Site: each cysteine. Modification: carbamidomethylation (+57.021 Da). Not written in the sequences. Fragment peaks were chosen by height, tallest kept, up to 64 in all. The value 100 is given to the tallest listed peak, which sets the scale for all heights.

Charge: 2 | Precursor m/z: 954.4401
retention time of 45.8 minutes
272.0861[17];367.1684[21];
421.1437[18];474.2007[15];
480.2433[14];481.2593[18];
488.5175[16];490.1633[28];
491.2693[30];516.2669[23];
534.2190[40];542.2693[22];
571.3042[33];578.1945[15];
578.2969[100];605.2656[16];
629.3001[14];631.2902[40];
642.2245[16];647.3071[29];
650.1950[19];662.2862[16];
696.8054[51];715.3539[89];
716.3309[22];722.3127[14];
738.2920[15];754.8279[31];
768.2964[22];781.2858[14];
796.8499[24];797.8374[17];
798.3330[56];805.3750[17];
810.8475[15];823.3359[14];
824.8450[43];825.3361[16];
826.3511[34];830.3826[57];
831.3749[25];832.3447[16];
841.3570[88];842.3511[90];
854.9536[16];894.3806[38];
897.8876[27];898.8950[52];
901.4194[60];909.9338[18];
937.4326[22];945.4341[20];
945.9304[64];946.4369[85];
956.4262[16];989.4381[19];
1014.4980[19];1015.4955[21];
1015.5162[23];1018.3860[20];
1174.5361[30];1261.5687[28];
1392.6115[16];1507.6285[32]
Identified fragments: y4 491.2693; b5 516.2669; y5 578.2969; b6-H2O 629.3001; y11++ 631.2902; b6 647.3071; y12++ 696.8054; y6 715.3539; b7-H2O 716.3309; y14++ 797.8374; b15++ 824.8450; y7 830.3826; y15-H2O++ 832.3447; y15++ 841.3570; b8 894.3806; y16++ 897.8876; y8 901.4194; parent-H2O++ 945.4341; parent-NH3++ 945.9304; parent-NH3++ isotope 946.4369; b9-H2O 989.4381; y9 1014.4980; y9 isotope 1015.4955; y10 1174.5361; y11 1261.5687; y12 1392.6115; y13 1507.6285
Best candidate: ILSSDMSCLADHSCAIK
ID confidence: secure
PTMs: only the fixed ones; Elemental formula: C77H130N22O28S3; Theoretical neutral mass: 1906.8587 Da; Precursor error: +3.6 ppm; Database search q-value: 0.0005; Order not fixed by the main ion series: C14-A15, I16-K17

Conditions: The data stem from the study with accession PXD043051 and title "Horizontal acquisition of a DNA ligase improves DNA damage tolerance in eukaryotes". The biological material was derived from Adineta vaga. Sample details: material: whole animal soluble protein extract. Proteolysis was carried out with trypsin. Run on timsTOF Pro.